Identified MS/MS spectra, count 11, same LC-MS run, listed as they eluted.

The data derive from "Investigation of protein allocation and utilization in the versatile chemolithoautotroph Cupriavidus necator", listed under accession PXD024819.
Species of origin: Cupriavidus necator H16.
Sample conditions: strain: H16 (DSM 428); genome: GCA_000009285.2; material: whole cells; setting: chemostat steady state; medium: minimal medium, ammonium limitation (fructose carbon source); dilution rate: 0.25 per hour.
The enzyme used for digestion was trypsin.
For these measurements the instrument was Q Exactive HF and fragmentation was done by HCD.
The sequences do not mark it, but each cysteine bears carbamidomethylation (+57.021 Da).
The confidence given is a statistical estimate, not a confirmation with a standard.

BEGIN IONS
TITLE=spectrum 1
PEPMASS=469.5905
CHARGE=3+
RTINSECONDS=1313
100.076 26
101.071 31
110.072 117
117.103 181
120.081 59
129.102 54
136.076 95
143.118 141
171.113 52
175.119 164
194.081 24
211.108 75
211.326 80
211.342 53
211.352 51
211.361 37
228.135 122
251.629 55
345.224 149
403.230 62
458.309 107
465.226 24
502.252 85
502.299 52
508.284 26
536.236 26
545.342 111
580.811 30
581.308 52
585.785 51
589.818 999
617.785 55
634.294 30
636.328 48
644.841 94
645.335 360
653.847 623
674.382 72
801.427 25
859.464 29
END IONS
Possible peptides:
1. VQYRGQESIAVR with an M+1 precursor	0.99
Explained peaks: 589.818: y(10)^2 | 653.847: y(11)^2 | 645.335: y(11)-NH3^2 | 175.119: y(1) | 345.224: y(3) | 143.118: internal AV-CO | 228.135: b(2) | 545.342: y(5) | 458.309: y(4) | 136.076: immonium Y | 644.841: y(11)-H2O^2 | 211.108: b(2)-NH3 | 674.382: y(6) | 171.113: internal AV | 581.308: y(10)-NH3^2 | 101.071: immonium Q | 580.811: y(10)-H2O^2 | 859.464: y(8) | 508.284: y(9)^2

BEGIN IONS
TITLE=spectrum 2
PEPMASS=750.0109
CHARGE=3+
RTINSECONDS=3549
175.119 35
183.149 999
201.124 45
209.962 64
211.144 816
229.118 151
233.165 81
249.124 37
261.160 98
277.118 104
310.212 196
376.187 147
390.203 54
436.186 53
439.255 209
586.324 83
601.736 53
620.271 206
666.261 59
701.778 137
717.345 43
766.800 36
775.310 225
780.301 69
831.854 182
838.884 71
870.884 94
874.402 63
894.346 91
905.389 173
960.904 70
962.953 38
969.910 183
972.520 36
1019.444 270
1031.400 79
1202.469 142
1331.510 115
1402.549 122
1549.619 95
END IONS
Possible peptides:
1. (+26)-ALVEFLFAEGNHNCPSCEK	0.85
Explained peaks: 183.149: a(2) | 211.144: b(2) | 1019.444: y(17)^2 | 775.310: y(13)^2 | 439.255: b(4) | 620.271: y(5) | 310.212: b(3) | 969.910: y(16)^2 | 831.854: y(14)^2 | 905.389: y(15)^2 | 229.118: internal VE | 376.187: internal VEF | 1202.469: y(10) | 701.778: y(12)^2 | 1402.549: y(12) | 1331.510: y(11) | 277.118: internal EF | 261.160: internal FL | 1549.619: y(13) | 894.346: y(7) | 586.324: b(5) | 233.165: internal FL-CO | 1031.400: y(8) | 960.904: y(16)-H2O^2 | 780.301: y(6) | 666.261: y(11)^2 | 390.203: internal EFL | 601.736: y(10)^2 | 436.186: y(3) | 201.124: internal VE-CO | 249.124: internal EF-CO | 766.800: y(13)-NH3^2

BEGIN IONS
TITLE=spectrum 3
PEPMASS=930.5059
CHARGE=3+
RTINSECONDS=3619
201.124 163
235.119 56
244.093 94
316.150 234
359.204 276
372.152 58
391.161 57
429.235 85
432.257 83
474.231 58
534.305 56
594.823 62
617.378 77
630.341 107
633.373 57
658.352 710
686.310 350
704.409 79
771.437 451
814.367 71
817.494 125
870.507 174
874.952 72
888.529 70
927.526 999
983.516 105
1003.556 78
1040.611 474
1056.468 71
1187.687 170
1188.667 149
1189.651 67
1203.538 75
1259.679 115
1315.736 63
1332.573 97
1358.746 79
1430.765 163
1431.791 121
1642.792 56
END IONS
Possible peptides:
1. SIPHVVAIADGQAVDQFIGVLPESGLR with an M+1 precursor	0.99
Explained peaks: 927.526: y(9) | 658.352: y(6) | 1040.611: y(10) | 771.437: y(7) | 870.507: y(8) | 1187.687: y(11) | 1430.765: y(13) | 201.124: b(2) | 817.494: b(8) | 1259.679: b(13) | 630.341: b(13)^2 | 244.093: internal DQ | 432.257: y(4) | 1358.746: b(14) | 704.409: b(7) | 1003.556: b(10) | 617.378: internal PHVVAI | 874.952: b(17)^2 | 888.529: b(9) | 1315.736: y(12) | 594.823: b(12)^2 | 372.152: internal ADGQ | 391.161: internal DQF | 633.373: b(6) | 235.119: internal PH | 534.305: b(5)

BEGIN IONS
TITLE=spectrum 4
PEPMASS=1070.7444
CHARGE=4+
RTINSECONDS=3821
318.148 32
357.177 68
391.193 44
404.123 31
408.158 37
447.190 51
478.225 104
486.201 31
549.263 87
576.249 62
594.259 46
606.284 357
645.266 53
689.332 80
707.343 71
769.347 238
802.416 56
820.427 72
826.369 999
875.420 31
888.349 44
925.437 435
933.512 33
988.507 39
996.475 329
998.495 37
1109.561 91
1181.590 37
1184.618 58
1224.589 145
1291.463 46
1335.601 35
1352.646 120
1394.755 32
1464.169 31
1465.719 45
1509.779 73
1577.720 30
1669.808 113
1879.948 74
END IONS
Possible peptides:
1. SVMEFLLINHPLDCPICDQGGECQLQDLAVGYGASESR with an M+1 precursor	0.98
Explained peaks: 826.369: y(8) | 925.437: y(9) | 606.284: y(6) | 996.475: y(10) | 769.347: y(7) | 1224.589: y(12) | 1352.646: y(13) | 1669.808: b(14) | 478.225: y(4) | 1109.561: y(11) | 549.263: y(5) | 689.332: b(6)-H2O | 1879.948: b(16) | 1509.779: b(13) | 820.427: b(7) | 707.343: b(6) | 357.177: internal LQD | 576.249: b(5)-H2O | 1184.618: b(10) | 802.416: b(7)-H2O | 447.190: b(4) | 594.259: b(5) | 1465.719: y(14) | 391.193: y(3) | 408.158: internal MEF | 933.512: b(8) | 1394.755: b(12) | 318.148: b(3) | 404.123: internal CDQ | 486.201: internal PLDC | 875.420: b(15)-NH3^2 | 1464.169: b(25)^2

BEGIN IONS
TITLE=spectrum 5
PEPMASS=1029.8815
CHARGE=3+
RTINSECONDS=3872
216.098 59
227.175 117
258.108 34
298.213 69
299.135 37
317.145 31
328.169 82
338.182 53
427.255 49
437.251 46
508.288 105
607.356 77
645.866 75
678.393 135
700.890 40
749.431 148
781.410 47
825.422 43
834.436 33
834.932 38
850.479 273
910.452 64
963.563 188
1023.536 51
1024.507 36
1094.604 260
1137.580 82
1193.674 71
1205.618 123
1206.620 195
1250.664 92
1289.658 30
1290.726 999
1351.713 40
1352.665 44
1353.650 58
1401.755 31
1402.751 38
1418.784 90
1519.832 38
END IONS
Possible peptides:
1. LIAEGPAEELNLTTNTQPVMLTAAVAVYR with an M+2 precursor	0.99
Explained peaks: 1290.726: y(12) | 850.479: y(8) | 1094.604: y(10) | 963.563: y(9) | 749.431: y(7) | 678.393: y(6) | 227.175: b(2) | 508.288: y(4) | 1250.664: b(12) | 1418.784: y(13) | 1137.580: b(11) | 328.169: internal PVM | 607.356: y(5) | 645.866: y(12)^2 | 1193.674: y(11) | 298.213: b(3) | 910.452: b(9) | 216.098: internal TN | 338.182: y(2) | 1023.536: b(10) | 427.255: b(4) | 781.410: b(8) | 437.251: y(3) | 700.890: y(13)-H2O^2 | 1351.713: b(13) | 1519.832: y(14) | 1402.751: y(13)-NH3+i | 299.135: internal TTN-H2O | 258.108: internal AEG | 317.145: internal TTN | 1401.755: y(13)-NH3

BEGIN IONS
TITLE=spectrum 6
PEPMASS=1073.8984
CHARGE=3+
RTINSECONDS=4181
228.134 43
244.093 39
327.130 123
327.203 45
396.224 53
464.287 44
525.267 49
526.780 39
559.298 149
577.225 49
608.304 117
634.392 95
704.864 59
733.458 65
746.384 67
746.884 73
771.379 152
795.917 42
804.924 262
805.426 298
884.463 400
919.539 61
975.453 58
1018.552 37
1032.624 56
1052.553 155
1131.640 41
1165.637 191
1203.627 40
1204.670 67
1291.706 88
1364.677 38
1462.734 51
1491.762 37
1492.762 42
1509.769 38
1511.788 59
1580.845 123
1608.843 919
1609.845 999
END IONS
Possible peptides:
1. RSPFAPDIPAINETVPGYSGDLWVGLFAVK with an M+3 precursor	0.99
Explained peaks: 1609.845: b(15)+i | 1608.843: b(15) | 884.463: b(8) | 805.426: b(15)^2+i | 804.924: b(15)^2 | 1165.637: b(11) | 1052.553: b(10) | 771.379: b(7) | 559.298: b(5) | 1580.845: a(15) | 634.392: y(6) | 1291.706: y(12) | 746.884: b(14)-H2O^2+i | 746.384: b(14)-H2O^2 | 1204.670: y(11) | 733.458: y(7) | 919.539: y(8) | 1511.788: y(14) | 704.864: b(13)^2 | 1032.624: y(9) | 396.224: internal PAIN | 577.225: internal PGYSGD | 525.267: internal PAINE | 464.287: y(4) | 228.134: internal IN | 1492.762: b(14)-H2O+i | 795.917: b(15)-H2O^2 | 244.093: internal NE | 526.780: b(10)^2 | 1509.769: b(14) | 1491.762: b(14)-H2O

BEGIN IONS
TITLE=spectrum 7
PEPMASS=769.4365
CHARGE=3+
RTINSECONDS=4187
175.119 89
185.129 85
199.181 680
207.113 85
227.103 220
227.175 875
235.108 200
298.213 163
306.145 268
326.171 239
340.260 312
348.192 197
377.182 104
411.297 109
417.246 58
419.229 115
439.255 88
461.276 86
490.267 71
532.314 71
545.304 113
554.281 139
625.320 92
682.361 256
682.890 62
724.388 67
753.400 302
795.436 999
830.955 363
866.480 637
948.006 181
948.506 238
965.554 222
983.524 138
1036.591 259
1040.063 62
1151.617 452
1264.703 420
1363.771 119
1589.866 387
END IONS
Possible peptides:
1. LLLAYAAPEVLDAVLAHQLER with an M+1 precursor	0.99
Explained peaks: 795.436: y(14)^2 | 227.175: b(2) | 199.181: a(2) | 866.480: y(7) | 1151.617: y(10) | 1264.703: y(11) | 1589.866: y(14) | 830.955: y(15)^2 | 340.260: b(3) | 753.400: y(6) | 306.145: internal AYA | 1036.591: y(9) | 682.361: y(5) | 326.171: internal PEV | 948.506: y(17)^2+i | 965.554: y(8) | 227.103: internal PE | 235.108: internal AY | 348.192: internal LAY | 948.006: y(17)^2 | 298.213: internal LLA | 554.281: internal PEVLD | 983.524: y(18)^2 | 1363.771: y(12) | 419.229: internal LAYA | 545.304: y(4) | 411.297: b(4) | 377.182: internal AYAA | 625.320: internal PEVLDA | 175.119: y(1) | 439.255: internal PEVL | 461.276: internal LLAY | 185.129: internal LA | 207.113: internal AY-CO | 1040.063: y(19)^2 | 417.246: y(3)

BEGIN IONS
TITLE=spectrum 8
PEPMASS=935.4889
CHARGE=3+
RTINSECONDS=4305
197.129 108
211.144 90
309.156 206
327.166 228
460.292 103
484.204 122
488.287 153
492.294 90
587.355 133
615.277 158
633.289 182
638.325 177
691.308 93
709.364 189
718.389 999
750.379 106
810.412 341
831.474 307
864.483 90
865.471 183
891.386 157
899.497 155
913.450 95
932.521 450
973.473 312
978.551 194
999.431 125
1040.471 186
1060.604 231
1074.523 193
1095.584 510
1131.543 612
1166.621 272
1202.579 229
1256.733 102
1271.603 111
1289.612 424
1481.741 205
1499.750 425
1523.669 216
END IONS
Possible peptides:
1. LFAGVVFMLPTQPLSAGTYTATFSGAR with an M+1 precursor	0.99
Explained peaks: 1131.543: y(11) | 1499.750: y(15) | 1289.612: y(13) | 810.412: y(8) | 973.473: y(9) | 1202.579: y(12) | 327.166: internal PTQ | 309.156: internal PTQ-H2O | 1481.741: y(15)-H2O | 978.551: b(9) | 1074.523: y(10) | 709.364: y(7) | 865.471: b(8) | 638.325: y(6) | 488.287: b(5) | 587.355: b(6) | 1271.603: y(13)-H2O | 750.379: y(15)^2 | 460.292: a(5) | 913.450: y(18)^2 | 211.144: internal LP

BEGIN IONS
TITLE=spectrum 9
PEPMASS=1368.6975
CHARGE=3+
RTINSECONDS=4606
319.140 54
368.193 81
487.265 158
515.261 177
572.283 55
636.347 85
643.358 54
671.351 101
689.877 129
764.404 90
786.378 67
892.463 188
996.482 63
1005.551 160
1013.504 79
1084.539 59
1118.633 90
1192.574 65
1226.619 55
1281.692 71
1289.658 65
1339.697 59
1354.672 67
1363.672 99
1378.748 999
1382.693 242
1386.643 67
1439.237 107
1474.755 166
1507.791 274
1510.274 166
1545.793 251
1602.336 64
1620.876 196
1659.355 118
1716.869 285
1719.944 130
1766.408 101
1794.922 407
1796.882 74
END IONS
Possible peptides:
1. FGGGPVGVDNLAAAIGEERDTIEDVLEPYLIQQGYLQR with an M+1 precursor	0.99
Explained peaks: 1378.748: y(11) | 1794.922: y(32)^2 | 1716.869: y(30)^2 | 1507.791: y(12) | 1545.793: y(27)^2 | 1382.693: y(23)^2 | 1620.876: y(13) | 892.463: y(7) | 515.261: b(6) | 1474.755: y(25)^2 | 1510.274: y(26)^2 | 1005.551: y(8) | 487.265: a(6) | 1719.944: y(14) | 689.877: y(11)^2 | 1659.355: y(29)^2 | 1439.237: y(24)^2 | 671.351: b(8) | 1766.408: y(31)^2 | 1118.633: y(9) | 764.404: y(6) | 636.347: y(5) | 1013.504: b(11) | 1281.692: y(10) | 786.378: b(9) | 1289.658: y(21)^2 | 1192.574: b(24)^2 | 1602.336: y(28)^2 | 996.482: b(11)-NH3 | 1084.539: b(12) | 1339.697: b(15) | 572.283: b(7) | 1226.619: b(14) | 319.140: b(4) | 643.358: a(8)

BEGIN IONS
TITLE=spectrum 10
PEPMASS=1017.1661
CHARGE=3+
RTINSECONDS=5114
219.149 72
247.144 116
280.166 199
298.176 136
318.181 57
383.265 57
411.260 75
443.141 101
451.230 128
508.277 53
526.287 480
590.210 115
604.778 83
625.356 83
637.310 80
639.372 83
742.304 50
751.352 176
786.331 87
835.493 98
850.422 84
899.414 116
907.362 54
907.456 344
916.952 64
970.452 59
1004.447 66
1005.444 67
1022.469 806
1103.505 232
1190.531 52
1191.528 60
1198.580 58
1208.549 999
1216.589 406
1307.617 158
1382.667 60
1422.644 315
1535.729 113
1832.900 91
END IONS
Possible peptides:
1. VFAPDDDFPVLPSLIDVWN(deam)GVNWFER with an M+1 precursor	0.90
Explained peaks: 1208.549: y(9) | 1022.469: y(8) | 526.287: internal PSLID | 1216.589: b(11) | 1422.644: y(11) | 1103.505: b(10) | 280.166: internal LPS-H2O | 751.352: y(5) | 1307.617: y(10) | 298.176: internal LPS | 451.230: y(3) | 247.144: b(2) | 590.210: internal PDDDF | 1535.729: y(12) | 443.141: internal PDDD | 1832.900: y(15) | 850.422: y(6) | 625.356: internal PSLIDV | 604.778: y(9)^2 | 637.310: y(4) | 411.260: internal LPSL | 219.149: a(2) | 1005.444: y(8)-NH3 | 916.952: y(15)^2 | 1382.667: b(13)-H2O | 1191.528: y(9)-NH3 | 1198.580: b(11)-H2O | 318.181: b(3) | 1190.531: y(9)-H2O | 742.304: b(7)-H2O

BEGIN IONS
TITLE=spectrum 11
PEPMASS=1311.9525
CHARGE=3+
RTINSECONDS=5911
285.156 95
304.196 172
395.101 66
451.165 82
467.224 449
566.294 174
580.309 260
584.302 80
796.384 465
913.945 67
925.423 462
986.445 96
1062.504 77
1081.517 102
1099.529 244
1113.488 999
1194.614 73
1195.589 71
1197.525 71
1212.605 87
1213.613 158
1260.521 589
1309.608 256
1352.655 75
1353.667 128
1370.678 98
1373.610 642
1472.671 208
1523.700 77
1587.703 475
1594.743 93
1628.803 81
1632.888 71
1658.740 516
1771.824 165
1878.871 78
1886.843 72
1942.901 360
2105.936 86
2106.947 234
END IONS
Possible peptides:
1. EVLGNAATDDIISAWAQAYGNLADVLM(ox)GMESELYER with an M+2 precursor	0.99
Explained peaks: 1113.488: y(9) | 1373.610: y(11) | 1260.521: y(10) | 1658.740: y(14) | 1587.703: y(13) | 796.384: y(6) | 925.423: y(7) | 467.224: y(3) | 1942.901: y(17) | 580.309: y(4) | 1309.608: y(11)-CH4SO | 1099.529: b(11) | 2106.947: y(18)+i | 1472.671: y(12) | 566.294: b(6)-H2O | 1771.824: y(15) | 1213.613: b(12)+i | 1353.667: b(14)-NH3 | 1081.517: b(11)-H2O | 1370.678: b(14) | 986.445: b(10) | 285.156: internal LGN | 1594.743: y(14)-CH4SO | 1212.605: b(12) | 2105.936: y(18) | 584.302: b(6) | 1523.700: y(13)-CH4SO | 1352.655: b(14)-H2O | 1194.614: b(12)-H2O | 1195.589: b(12)-NH3